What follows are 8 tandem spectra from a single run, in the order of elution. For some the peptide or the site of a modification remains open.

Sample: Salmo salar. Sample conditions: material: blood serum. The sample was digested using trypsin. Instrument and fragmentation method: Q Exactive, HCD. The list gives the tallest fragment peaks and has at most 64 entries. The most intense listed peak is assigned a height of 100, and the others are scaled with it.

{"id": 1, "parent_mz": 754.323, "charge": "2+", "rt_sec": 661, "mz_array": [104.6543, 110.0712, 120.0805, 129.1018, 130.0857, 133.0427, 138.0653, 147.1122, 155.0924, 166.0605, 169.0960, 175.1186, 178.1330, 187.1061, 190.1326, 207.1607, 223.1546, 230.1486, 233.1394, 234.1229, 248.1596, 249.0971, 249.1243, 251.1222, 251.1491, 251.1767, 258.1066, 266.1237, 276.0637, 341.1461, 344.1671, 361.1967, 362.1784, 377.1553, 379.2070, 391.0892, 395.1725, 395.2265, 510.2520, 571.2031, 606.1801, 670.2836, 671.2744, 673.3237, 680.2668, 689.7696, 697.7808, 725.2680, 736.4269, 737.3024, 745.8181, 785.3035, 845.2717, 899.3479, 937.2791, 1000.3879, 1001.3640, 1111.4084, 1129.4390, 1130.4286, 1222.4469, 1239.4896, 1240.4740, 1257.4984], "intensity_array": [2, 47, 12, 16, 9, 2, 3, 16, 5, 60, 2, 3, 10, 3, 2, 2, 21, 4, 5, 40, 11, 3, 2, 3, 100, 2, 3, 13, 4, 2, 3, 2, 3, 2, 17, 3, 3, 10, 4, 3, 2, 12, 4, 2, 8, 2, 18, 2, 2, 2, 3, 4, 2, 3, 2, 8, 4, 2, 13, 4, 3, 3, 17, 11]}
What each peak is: {"y1": 147.11, "y2": 248.16, "y3": 395.23, "y4": 510.25, "y5": 670.28, "y6": 785.30, "y7": 899.35, "y8": 1000.39, "y9": 1129.44, "y10": 1257.50, "y11++": 697.78, "b2": 251.15, "b3": 379.21, "y1-H2O": 129.10, "y1-NH3": 130.09, "y2-H2O": 230.15, "y10-H2O": 1239.49, "y10-NH3": 1240.47, "b2-H2O": 233.14, "b3-H2O": 361.20, "a2": 223.15, "parent-NH3++": 745.82, "int FT": 249.12, "int QE": 258.11, "int HQ": 266.12, "int DC[+57.0215]": 276.06, "int DC[+57.0215]D": 391.09, "immonium H": 110.07, "immonium F": 120.08, "immonium C(cam)": 133.04}
Rank 1: IHQETNDC[+57.0215]DFTK, 0.90
Calculated mass: 1506.6409 Da
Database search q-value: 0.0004

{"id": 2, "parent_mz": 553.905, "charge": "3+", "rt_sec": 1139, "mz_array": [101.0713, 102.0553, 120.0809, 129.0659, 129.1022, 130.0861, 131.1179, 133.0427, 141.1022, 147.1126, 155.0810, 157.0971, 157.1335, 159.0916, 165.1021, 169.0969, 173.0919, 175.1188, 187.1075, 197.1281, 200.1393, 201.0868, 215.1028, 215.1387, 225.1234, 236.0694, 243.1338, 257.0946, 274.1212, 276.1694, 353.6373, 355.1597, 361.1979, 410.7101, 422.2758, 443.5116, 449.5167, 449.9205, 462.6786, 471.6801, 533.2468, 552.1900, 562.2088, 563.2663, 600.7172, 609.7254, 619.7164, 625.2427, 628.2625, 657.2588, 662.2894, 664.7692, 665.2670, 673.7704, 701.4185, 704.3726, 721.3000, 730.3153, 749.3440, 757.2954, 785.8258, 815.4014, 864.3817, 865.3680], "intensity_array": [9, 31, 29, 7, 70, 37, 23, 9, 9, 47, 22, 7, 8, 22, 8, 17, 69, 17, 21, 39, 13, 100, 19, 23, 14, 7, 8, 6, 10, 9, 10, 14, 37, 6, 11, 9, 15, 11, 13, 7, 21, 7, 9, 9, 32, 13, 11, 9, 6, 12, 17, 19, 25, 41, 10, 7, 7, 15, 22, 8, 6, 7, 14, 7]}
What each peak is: {"y1": 147.11, "y3": 422.28, "y10++": 625.24, "y11++": 673.77, "y11+++": 449.52, "y12++": 730.32, "b2": 201.09, "b13++": 757.30, "y1-H2O": 129.10, "y1-NH3": 130.09, "y11-H2O++": 664.77, "y13-H2O++": 785.83, "a2": 173.09, "immonium Q": 101.07, "immonium E": 102.06, "immonium F": 120.08, "immonium C(cam)": 133.04, "y11-H2O++ 13C": 665.27}
Rank 1: AELPAADQC[+57.0215]EDFKK with a calcium ion in place of two protons (+37.947 Da) (unlocalised), 0.40; none of these, 0.60

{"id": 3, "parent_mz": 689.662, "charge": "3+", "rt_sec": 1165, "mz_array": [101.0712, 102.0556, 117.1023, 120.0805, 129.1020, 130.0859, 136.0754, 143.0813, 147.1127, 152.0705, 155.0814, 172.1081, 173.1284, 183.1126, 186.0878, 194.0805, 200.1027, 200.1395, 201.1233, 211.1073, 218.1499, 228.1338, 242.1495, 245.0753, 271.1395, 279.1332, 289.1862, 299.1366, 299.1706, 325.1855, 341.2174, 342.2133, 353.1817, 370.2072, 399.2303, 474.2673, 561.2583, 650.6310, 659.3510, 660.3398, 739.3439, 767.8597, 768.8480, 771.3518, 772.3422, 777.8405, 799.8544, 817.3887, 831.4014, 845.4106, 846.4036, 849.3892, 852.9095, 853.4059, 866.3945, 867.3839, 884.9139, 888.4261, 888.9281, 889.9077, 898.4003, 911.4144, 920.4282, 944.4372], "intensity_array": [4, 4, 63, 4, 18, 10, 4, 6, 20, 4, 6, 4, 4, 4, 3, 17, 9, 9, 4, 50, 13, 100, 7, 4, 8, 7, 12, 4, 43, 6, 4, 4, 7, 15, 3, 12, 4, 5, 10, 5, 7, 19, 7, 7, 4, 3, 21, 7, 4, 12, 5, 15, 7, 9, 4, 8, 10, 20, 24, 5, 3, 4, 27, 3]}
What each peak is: {"y1": 147.11, "y2": 218.15, "y3": 289.19, "y5": 474.27, "y7": 659.35, "y9": 867.38, "y15++": 771.35, "y16++": 799.85, "y17++": 849.39, "y18++": 884.91, "y19++": 920.43, "b2": 228.13, "b3": 299.17, "b4": 370.21, "y1-H2O": 129.10, "y1-NH3": 130.09, "y2-NH3": 201.12, "y15-CH4SO++": 739.34, "y16-CH4SO++": 767.86, "y17-CH4SO++": 817.39, "y18-CH4SO++": 852.91, "y19-CH4SO++": 888.43, "y19-H2O++": 911.41, "b2-NH3": 211.11, "b4-NH3": 353.18, "a2": 200.14, "a4": 342.21, "int AA": 143.08, "int GP": 155.08, "int QA-CO": 172.11, "int GQ": 186.09, "int QA": 200.10, "int AAV": 242.15, "int QAA": 271.14, "int AVGP": 325.19, "immonium Q": 101.07, "immonium E": 102.06, "y18-CH4SO++ 13C": 853.41, "y19-CH4SO++ 13C": 888.93}
Rank 1: VQAAVGPM[+15.9949]TESLGEGQGQAAK, carrying a sodium ion in place of a proton (+21.982 Da) at an undetermined site, 0.85; VQAAVGP[+15.9949]MTESLGEGQGQAAK plus a sodium ion in place of a proton (+21.982 Da), site not determined, 0.05

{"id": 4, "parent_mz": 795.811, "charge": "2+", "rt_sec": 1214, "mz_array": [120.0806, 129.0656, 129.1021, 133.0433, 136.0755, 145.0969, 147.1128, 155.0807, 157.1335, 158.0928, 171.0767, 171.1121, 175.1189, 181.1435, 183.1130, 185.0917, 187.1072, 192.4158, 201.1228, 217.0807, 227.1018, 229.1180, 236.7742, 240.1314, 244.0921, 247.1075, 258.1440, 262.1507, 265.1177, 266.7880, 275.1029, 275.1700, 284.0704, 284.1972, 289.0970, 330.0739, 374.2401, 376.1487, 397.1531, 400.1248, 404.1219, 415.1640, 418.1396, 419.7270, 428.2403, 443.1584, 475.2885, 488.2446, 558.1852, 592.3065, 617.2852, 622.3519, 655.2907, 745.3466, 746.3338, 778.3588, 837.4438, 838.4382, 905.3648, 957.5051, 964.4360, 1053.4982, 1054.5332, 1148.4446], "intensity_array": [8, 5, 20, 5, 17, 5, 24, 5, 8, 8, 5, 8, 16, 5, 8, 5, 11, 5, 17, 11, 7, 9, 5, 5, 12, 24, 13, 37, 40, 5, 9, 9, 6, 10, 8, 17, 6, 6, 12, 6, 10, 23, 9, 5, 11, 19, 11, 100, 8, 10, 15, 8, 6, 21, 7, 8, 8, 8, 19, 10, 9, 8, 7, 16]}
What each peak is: {"y1": 175.12, "y2": 262.15, "y4": 488.24, "y5": 617.29, "y6": 745.35, "y7": 905.36, "b3": 330.07, "b4": 443.16, "b5": 558.19, "y1-NH3": 158.09, "a4": 415.16, "int C[+57.0215]QE-H2O": 400.12, "int DQC[+57.0215]": 404.12, "int C[+57.0215]QE": 418.14, "immonium C(cam)": 133.04}
Rank 1: C[+39.9949]DAIDQC[+57.0215]QEPESR, 0.70; none of these, 0.30

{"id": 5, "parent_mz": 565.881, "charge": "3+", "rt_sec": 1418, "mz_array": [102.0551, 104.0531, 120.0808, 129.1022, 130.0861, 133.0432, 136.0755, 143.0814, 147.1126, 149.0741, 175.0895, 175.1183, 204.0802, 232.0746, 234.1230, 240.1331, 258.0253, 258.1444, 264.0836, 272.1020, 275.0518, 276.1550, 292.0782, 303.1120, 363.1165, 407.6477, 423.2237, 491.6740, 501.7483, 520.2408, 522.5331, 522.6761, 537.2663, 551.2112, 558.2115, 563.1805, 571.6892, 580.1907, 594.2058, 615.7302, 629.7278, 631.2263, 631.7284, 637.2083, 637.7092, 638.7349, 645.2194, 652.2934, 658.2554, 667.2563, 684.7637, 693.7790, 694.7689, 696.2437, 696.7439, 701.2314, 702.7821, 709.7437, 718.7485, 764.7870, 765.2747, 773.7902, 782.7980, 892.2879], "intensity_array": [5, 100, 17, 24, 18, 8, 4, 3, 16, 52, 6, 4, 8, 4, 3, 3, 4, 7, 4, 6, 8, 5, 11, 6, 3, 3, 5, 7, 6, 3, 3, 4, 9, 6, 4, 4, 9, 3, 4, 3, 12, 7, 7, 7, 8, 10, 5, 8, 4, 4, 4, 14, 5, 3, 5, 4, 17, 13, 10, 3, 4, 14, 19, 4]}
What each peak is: {"y1": 147.11, "y2": 276.16, "y3": 423.22, "y4": 537.27, "y5": 652.29, "y13++": 702.78, "y14++": 782.80, "b2": 292.08, "b3": 363.12, "y1-H2O": 129.10, "y1-NH3": 130.09, "y2-H2O": 258.14, "y4-NH3": 520.24, "y12-H2O++": 658.26, "y13-H2O++": 693.78, "y14-H2O++": 773.79, "a2": 264.08, "int AA": 143.08, "int C[+57.0215]A-CO": 204.08, "int C[+57.0215]A": 232.07, "int C[+57.0215]AA": 303.11, "immonium E": 102.06, "immonium M": 104.05, "immonium F": 120.08, "immonium C(cam)": 133.04}
Rank 1: MC[+57.0215]AAEAAVSDDNFEK with a calcium ion in place of two protons (+37.947 Da) (unlocalised), 0.90

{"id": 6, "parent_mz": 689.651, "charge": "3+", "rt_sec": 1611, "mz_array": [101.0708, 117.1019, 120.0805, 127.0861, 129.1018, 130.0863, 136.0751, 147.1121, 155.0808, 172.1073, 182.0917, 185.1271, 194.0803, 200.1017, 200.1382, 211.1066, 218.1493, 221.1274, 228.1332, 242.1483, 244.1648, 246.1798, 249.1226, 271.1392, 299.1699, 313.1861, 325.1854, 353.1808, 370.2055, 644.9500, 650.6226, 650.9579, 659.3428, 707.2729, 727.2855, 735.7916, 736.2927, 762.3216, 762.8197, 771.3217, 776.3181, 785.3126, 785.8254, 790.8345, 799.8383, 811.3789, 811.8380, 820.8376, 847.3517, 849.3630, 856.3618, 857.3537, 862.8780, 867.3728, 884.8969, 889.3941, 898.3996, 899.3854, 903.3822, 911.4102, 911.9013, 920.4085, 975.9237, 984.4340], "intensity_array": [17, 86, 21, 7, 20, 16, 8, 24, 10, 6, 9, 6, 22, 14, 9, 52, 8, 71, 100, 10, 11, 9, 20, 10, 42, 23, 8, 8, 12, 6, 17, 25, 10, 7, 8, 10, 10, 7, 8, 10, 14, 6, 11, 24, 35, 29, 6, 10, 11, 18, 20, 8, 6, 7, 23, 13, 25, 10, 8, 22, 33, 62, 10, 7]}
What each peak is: {"y1": 147.11, "y2": 218.15, "y7": 659.34, "y15++": 771.32, "y16++": 799.84, "y17++": 849.36, "y18++": 884.90, "y19++": 920.41, "y20++": 984.43, "b2": 228.13, "b3": 299.17, "b4": 370.21, "y1-H2O": 129.10, "y1-NH3": 130.09, "y15-H2O++": 762.32, "y15-NH3++": 762.82, "y16-H2O++": 790.83, "y19-H2O++": 911.41, "y19-NH3++": 911.90, "y20-NH3++": 975.92, "b2-NH3": 211.11, "b4-NH3": 353.18, "a2": 200.14, "int GP-CO": 127.09, "int GP": 155.08, "int QA-CO": 172.11, "int QA": 200.10, "int AAV": 242.15, "int QAA": 271.14, "int AVGP": 325.19, "immonium Q": 101.07}
Rank 1: VQAAVGPMTESLGEGQGQAAK with a calcium ion in place of two protons (+37.947 Da); the site is not settled, 0.40; none of these, 0.60

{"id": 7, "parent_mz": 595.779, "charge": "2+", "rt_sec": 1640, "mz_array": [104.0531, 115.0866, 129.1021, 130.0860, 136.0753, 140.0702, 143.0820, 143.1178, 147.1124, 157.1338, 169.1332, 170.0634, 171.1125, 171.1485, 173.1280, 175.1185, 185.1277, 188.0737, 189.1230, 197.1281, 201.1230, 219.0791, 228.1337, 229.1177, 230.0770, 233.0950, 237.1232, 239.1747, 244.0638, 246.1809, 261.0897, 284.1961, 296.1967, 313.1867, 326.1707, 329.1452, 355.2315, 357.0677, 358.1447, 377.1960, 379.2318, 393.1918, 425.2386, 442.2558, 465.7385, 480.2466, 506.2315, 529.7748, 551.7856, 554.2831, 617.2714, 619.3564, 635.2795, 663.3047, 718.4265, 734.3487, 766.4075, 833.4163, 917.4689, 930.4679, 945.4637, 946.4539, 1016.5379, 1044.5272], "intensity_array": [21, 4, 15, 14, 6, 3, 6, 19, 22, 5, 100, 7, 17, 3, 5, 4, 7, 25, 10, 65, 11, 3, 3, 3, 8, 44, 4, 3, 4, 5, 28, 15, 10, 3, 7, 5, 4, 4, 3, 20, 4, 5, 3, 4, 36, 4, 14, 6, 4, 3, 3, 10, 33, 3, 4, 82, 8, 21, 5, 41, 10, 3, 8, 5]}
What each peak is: {"y3": 377.20, "y5": 635.28, "y6": 734.35, "y7": 833.42, "y8": 930.47, "y8++": 465.74, "b2": 261.09, "b3": 358.14, "y5-H2O": 617.27, "a2": 233.10, "int PV-CO": 169.13, "int PV": 197.13, "int VE-CO": 201.12, "int VE": 229.12, "int PVV": 296.20, "int EPV": 326.17, "int EPVV": 425.24, "int PVVEE": 554.28, "immonium M": 104.05}
Rank 1: MEPVVEEMRA, 0.99
Calculated mass: 1189.5471 Da
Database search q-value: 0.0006

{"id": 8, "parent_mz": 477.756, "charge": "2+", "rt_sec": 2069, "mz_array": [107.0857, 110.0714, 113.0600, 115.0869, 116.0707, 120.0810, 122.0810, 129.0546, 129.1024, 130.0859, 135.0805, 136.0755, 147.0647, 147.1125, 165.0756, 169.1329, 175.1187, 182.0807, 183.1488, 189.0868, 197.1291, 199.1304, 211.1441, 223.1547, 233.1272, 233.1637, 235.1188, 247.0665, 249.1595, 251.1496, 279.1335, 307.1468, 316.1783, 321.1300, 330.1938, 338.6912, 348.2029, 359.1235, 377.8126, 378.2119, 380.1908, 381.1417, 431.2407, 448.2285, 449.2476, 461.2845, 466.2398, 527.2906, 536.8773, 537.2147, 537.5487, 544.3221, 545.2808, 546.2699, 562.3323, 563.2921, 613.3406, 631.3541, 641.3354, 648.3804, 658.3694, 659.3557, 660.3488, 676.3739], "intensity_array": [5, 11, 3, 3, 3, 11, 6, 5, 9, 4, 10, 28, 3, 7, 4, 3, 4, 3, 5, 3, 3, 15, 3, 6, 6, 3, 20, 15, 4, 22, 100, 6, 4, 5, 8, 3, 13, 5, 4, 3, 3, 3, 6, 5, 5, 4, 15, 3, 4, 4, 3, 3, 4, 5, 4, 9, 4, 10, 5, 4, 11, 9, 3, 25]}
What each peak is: {"y1": 182.08, "y2": 279.13, "b2": 211.14, "b3": 348.20, "b4": 461.28, "b5": 562.33, "b6": 676.37, "b6++": 338.69, "b3-H2O": 330.19, "b5-H2O": 544.32, "b6-H2O": 658.37, "b6-NH3": 659.36, "b7-H2O++": 378.21, "a2": 183.15, "a6": 648.38, "int HL-CO": 223.15, "int PH": 235.12, "int HL": 251.15, "int PHLT": 449.25, "int HLTN": 466.24, "int PHLTN": 563.29, "int PHLTNP": 660.35, "immonium H": 110.07, "immonium Y": 136.08}
Rank 1: LPHLTNPY, 0.98
Calculated mass: 953.4971 Da
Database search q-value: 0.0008